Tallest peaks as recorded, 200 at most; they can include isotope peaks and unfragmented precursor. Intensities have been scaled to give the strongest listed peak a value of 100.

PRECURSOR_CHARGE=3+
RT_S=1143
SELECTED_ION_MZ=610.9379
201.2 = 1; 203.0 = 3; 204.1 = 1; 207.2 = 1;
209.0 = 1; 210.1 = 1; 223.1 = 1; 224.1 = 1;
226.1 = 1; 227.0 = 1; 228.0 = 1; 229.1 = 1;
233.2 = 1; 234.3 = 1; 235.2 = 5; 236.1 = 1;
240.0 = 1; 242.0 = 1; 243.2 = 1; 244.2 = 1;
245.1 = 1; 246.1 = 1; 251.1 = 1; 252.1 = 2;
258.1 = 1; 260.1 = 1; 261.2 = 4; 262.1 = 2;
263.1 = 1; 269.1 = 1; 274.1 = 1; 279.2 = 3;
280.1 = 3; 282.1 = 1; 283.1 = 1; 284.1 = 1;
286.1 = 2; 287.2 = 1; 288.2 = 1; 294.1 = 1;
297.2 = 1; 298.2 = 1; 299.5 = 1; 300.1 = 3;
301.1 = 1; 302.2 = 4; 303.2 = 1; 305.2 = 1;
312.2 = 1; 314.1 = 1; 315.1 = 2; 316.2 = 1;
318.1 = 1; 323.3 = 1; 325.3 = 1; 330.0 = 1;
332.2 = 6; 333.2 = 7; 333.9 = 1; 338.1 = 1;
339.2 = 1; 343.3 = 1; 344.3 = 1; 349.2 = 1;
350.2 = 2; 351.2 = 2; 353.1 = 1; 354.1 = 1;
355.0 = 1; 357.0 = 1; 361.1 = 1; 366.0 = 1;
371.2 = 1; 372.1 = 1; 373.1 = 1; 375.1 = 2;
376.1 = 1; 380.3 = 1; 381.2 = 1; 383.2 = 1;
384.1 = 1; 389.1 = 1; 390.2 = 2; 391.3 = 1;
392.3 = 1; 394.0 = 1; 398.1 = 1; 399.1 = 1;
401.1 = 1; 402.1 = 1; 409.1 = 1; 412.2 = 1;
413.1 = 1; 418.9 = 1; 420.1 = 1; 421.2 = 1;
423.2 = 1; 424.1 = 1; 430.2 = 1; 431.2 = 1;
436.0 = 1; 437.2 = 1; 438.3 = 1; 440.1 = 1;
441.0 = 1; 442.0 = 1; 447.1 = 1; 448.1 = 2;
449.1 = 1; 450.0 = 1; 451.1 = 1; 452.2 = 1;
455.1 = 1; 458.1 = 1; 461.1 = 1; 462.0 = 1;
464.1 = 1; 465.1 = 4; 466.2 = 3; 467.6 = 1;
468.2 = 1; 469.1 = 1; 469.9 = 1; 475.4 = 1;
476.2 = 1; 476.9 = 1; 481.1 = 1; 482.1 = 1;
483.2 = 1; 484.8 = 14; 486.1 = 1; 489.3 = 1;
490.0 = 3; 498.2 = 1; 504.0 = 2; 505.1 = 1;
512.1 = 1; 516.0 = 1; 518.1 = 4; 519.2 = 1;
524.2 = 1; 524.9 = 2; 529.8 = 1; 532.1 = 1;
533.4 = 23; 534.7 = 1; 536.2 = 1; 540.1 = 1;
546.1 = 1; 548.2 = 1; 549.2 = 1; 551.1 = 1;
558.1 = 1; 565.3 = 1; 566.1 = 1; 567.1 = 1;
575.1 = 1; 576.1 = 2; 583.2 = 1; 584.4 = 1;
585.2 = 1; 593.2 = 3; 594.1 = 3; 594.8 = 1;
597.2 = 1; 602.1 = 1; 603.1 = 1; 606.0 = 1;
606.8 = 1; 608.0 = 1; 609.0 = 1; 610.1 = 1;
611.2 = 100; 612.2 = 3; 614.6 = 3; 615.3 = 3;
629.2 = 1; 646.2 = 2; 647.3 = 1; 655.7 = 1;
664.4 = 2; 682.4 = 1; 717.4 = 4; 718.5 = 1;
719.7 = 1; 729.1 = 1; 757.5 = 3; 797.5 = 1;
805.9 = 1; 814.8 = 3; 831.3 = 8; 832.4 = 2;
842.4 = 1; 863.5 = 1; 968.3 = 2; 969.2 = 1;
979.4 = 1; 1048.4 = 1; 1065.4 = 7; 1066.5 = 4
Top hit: DSDGEVYPHNAQGAGSAR - secure
Modified residues: none | Chemical formula: C74H111N25O30 | Monoisotopic mass: 1829.7929 Da | Precursor mass error: -0.5 ppm | Intensity explained: 29% | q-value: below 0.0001 | Measured neutral mass: 1829.792 Da | Residues whose order the peaks leave open: D1-S2, S16-R18
Peaks accounted for: 333.2 (y3); 390.2 (y4); 461.1 (y5); 518.1 (y6); 646.2 (y7); 717.4 (y8); 831.3 (y9); 968.3 (y10); 484.8 (y10^2); 1065.4 (y11); 533.4 (y11^2); 615.3 (y12^2); 757.5 (y15^2); 814.8 (y16^2); 203.0 (b2); 318.1 (b3); 375.1 (b4); 504.0 (b5); 603.1 (b6); 593.2 (b11^2); 300.1 (b3-18); 376.1 (b4 M+1); 391.3 (y4 M+1); 505.1 (b5 M+1); 519.2 (y6 M+1); 647.3 (y7 M+1); 718.5 (y8 M+1); 832.4 (y9 M+1); 969.2 (y10 M+1); 1066.5 (y11 M+1)

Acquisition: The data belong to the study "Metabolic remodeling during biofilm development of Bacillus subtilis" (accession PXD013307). This one is from Bacillus subtilis subsp. subtilis NCIB 3610 = ATCC 6051 = DSM 10. Experimental condition: strain: NCIB 3610; material: pellicle biofilm cells; time: 32 h. Proteolytic enzyme: trypsin. Ion dissociation was performed by HCD. Fragment m/z values are accurate only to about 0.5.